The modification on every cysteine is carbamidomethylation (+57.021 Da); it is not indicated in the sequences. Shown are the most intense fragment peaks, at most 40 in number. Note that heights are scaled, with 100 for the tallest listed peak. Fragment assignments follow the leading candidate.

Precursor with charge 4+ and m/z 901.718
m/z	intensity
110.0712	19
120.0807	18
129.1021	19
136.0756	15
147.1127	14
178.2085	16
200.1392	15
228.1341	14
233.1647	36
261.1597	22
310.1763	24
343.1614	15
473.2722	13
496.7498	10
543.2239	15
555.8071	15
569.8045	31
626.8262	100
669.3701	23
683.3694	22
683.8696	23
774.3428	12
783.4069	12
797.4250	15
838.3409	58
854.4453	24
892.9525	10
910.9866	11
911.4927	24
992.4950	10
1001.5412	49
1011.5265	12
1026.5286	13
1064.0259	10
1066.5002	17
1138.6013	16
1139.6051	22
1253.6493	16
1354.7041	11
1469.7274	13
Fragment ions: 147.11 = y1, 310.18 = y2, 669.37 = y5, 783.41 = y6, 1026.53 = y8, 1139.61 = y9, 1253.65 = y10, 1354.70 = y11, 1469.73 = y12, 261.16 = b2, 1001.54 = b8, 1138.60 = b9, 569.80 = b9 2+, 626.83 = b10 2+, 683.37 = b11 2+, 797.43 = b13 2+, 854.45 = b14 2+, 910.99 = b15 2+, 1011.53 = b17 2+, 129.10 = y1-H2O, 233.16 = a2, 200.14 = int. LN-CO, 228.13 = int. LN, 343.16 = int. LND, 110.07 = imm(H), 120.08 = imm(F), 136.08 = imm(Y), 683.87 = b11 2+ isotope, 911.49 = b15 2+ isotope
Hits: {"LFLNDRIEHNIIDNLSNLDTNLDKNLM[+15.9949]VYK": 0.99}
Elemental formula: C158H255N43O51S
Intensity explained: 78%
Cleavages seen: 18 of 29
Stretches of unproven order: L1-F2, L3-E8, I12-D13, S16-N17, D23-K24, L26-V28

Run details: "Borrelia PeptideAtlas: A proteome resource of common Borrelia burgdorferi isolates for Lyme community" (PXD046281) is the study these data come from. The sample derives from Borreliella burgdorferi. The sample: run type: fraction series; strain: B31-5A4; extract: total proteome, high pH reversed-phase fractionation; fraction: fraction 10.